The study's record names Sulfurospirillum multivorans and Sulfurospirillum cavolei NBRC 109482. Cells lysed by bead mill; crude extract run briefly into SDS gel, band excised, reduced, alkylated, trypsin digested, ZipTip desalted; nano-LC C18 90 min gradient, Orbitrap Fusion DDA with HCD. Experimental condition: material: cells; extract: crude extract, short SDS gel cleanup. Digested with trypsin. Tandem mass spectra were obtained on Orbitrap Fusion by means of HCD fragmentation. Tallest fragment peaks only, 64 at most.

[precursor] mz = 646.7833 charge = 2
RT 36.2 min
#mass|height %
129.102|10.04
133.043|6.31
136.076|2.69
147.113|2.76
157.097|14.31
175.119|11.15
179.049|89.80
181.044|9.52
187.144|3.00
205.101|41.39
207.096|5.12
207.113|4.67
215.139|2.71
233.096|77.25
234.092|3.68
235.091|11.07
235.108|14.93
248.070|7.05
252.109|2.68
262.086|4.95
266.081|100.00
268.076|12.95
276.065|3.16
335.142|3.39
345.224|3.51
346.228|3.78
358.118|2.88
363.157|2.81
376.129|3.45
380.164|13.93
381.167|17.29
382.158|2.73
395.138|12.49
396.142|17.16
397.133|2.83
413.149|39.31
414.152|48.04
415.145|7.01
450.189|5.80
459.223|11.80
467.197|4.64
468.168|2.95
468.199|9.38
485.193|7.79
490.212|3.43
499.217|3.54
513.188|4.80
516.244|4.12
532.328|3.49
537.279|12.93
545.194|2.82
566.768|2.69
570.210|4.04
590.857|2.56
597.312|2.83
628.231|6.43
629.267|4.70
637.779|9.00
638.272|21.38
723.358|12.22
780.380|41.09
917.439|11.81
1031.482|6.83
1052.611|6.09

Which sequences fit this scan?
1) C[Carbamidomethyl]TNHGWGSAFR, secure

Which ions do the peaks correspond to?
133.04 a1 | 175.12 y1 | 234.09 a2 | 262.09 b2 | 358.12 b3-H2O | 376.13 b3 | 381.17 internal HGW | 459.22 y8^2 | 485.19 a4 | 513.19 b4 | 516.24 y9^2 | 537.28 y5 | 566.77 y10^2 | 570.21 b5 | 637.78 precursor-H2O^2 | 638.27 precursor-NH3^2 | 723.36 y6 | 780.38 y7 | 917.44 y8 | 1031.48 y9